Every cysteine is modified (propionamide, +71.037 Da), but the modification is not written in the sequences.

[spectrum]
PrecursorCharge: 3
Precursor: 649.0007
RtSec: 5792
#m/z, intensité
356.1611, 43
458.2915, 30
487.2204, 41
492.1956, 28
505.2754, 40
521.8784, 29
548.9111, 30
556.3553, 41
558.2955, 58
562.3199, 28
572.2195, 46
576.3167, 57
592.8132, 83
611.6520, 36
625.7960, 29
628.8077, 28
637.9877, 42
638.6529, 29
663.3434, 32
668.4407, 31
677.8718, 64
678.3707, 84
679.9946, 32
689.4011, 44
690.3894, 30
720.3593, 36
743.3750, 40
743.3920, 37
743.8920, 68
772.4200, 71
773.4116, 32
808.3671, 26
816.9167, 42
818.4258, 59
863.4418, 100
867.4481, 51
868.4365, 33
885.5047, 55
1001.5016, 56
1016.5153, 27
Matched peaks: 863.4418 = y8 | 678.3707 = y13++ isotope | 592.8132 = y11++ | 677.8718 = y13++ | 558.2955 = y6-H2O | 576.3167 = y6 | 867.4481 = y16++ | 689.4011 = y7 | 816.9167 = y15++ | 505.2754 = y5 | 743.3920 = y14++ | 628.8077 = b11++
First choice: NPTFMGLALHCIASVGSR (99%)
Calculated monoisotopic mass: 1943.9710 Da; Error: +4.8 ppm; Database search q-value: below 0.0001; From protein: AP-2 complex subunit alpha-2 (AP2A2, O94973); Protein positions: 124-141; Observed mass: 1943.980 Da; Residues the ladder does not order: N1-P2, G6-L7, A8-H10, S14-R18

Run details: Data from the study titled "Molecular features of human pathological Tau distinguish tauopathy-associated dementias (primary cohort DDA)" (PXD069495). Sample species: Homo sapiens. Sample conditions: material: cerebral cortex; clinical group: chronic traumatic encephalopathy; extract: sarkosyl-insoluble fraction. Proteolysis: trypsin. The instrument was timsTOF Pro.